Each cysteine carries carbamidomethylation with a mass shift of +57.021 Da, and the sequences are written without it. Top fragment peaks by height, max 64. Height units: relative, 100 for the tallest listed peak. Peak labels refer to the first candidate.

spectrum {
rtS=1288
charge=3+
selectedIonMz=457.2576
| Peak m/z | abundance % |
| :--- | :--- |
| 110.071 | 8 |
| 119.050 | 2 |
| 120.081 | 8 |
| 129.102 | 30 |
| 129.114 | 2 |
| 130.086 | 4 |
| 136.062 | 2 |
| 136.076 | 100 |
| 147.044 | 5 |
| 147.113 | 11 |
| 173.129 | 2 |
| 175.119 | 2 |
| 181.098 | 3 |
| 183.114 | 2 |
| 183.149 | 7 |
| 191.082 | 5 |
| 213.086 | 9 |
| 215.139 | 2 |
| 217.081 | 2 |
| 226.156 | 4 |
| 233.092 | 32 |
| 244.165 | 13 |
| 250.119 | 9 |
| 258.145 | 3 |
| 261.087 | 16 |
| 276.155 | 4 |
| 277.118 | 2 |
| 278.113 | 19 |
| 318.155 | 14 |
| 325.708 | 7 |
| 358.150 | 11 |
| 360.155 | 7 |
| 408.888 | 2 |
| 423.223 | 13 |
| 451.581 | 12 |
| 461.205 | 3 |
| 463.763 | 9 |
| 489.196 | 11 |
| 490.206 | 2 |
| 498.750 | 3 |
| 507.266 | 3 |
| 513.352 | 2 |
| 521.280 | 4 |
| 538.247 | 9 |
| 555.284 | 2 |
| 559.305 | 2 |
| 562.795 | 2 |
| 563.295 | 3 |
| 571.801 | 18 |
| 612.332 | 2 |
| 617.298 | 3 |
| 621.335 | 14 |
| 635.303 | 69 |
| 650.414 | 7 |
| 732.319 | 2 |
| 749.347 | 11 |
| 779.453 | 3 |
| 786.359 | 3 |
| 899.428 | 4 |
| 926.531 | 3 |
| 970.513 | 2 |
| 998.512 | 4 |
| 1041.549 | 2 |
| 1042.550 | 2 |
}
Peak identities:
147.11: y1 +K
244.17: y2 +P
513.35: y4 +RI
650.41: y5 +H
325.71: y5^2+
779.45: y6 +E
926.53: y7 +F
463.76: y7^2+
1041.55: y8 +D
521.28: y8^2+
571.80: y9^2+ +T
621.34: y10^2+ +V
507.27: b8^2+
612.33: b10^2+ +IP
129.10: y1-H2O
130.09: y1-NH3
226.16: y2-H2O
562.80: y9-H2O^2+
563.30: y9-NH3^2+
498.75: b8-NH3^2+
555.28: b9-NH3^2+
451.58: parent-NH3^3+
110.07: immonium H
120.08: immonium F
129.11: immonium R
1042.55: y8 isotope
Ranked matches: {"KVTDFEHRIPK": 0.99}
Share of listed intensity explained: 31% | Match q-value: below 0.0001 | Taxon: Mus musculus | Precursor neutral mass: 1368.751 Da | Residues whose order the peaks leave open: none

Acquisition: Organisms in this study: Homo sapiens and Mus musculus. Sample conditions: strain: C57BL/6; material: cerebellum; genotype: Sacs knockout; extract: whole tissue lysate (8 M urea); method: Orbitrap Exploris 480. enzyme=trypsin. Peptide fragmentation: HCD.